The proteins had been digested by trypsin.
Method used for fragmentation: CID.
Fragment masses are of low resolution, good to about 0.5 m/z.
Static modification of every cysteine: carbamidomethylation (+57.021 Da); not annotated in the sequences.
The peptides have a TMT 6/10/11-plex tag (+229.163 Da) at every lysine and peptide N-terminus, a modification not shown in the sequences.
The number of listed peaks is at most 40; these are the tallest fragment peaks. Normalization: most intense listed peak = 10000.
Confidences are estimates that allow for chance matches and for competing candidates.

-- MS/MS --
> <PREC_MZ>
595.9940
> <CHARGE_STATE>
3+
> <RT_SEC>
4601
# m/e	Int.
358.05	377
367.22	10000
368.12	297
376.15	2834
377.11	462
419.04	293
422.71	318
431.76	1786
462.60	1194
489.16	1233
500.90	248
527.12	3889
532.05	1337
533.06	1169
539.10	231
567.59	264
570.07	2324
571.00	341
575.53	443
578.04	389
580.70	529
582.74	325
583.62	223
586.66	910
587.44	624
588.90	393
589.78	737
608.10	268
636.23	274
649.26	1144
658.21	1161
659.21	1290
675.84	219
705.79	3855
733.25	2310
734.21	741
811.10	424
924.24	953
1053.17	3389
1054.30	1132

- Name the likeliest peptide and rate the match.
  YSDTDIEPFLK
Est. probability: 99%
Also possible: n/a

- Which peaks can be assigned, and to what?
  y(4)++ 367.22
y(1) 376.15
y(1) iso1 377.11
y(5)-H2O++ 422.71
y(5)++ 431.76
b(6)++ 462.60
y(2) 489.16
b(7)++ 527.12
b(8)++ 575.53
y(3) 636.23
b(9)++ 649.26
b(10)++ 705.79
y(4) 733.25
y(4) iso1 734.21
b(5) 811.10
b(6) 924.24
b(7) 1053.17
b(7) iso1 1054.30

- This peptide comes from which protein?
  Cytoskeleton-associated protein 5 (Ckap5, A2AGT5), residues 1860 to 1870.

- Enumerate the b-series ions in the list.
  b5, b6, b7, b8, b9 and b10.

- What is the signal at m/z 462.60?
  The ion observed at m/z 462.60 is b(6)++. It represents the first 6 residues (YSDTDI), charge 2+.

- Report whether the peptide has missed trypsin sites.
  Zero missed sites.